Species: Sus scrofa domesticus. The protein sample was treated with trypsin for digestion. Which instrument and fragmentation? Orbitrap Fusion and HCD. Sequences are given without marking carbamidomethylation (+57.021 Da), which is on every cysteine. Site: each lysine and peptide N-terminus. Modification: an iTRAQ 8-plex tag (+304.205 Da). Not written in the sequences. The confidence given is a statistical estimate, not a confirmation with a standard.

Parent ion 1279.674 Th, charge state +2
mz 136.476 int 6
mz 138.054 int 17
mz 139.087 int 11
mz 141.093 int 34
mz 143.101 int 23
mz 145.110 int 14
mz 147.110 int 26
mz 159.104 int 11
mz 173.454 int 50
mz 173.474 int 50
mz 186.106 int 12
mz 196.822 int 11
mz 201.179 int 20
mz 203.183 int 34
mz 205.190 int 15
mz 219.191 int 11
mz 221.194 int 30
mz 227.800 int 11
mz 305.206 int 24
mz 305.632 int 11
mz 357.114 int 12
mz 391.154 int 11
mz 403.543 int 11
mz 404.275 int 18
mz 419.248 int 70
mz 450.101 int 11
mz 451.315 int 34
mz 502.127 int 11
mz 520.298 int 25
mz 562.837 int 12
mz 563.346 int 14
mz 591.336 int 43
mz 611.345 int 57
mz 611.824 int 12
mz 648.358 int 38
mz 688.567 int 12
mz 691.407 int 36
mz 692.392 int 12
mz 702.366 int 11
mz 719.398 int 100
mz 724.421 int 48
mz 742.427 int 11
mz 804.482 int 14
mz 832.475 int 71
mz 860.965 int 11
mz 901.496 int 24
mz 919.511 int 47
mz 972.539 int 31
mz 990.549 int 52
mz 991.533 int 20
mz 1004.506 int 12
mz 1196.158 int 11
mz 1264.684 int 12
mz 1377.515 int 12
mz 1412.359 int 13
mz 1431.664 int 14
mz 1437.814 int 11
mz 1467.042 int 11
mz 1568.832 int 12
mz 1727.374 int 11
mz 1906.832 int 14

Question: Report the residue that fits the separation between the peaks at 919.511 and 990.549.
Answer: Gap 71.038: alanine (A), residue mass 71.037.

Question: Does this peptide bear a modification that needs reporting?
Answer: Negative.

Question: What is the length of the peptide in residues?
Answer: Length: 19 residues.

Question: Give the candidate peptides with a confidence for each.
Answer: NTAGAISAPSESTETIICK, very high

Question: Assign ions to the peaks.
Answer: 451.315 y1 | 611.345 y2 | 724.421 y3 | 1568.832 y11 | 419.248 b1 | 520.298 b2 | 591.336 b3 | 648.358 b4 | 719.398 b5 | 832.475 b6 | 919.511 b7 | 990.549 b8 | 702.366 b5-NH3 | 901.496 b7-H2O | 972.539 b8-H2O | 563.346 a3 | 804.482 a6

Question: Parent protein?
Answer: Titin (A0A480SN35), residues 15127 to 15145 (shared; other genes: 19).

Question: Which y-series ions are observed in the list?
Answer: y1, y2, y3 and y11.

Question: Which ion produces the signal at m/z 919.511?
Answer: The ion b7 accounts for m/z 919.511: the first 7 residues (NTAGAIS), charge 1+.

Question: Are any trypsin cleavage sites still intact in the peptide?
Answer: There are none.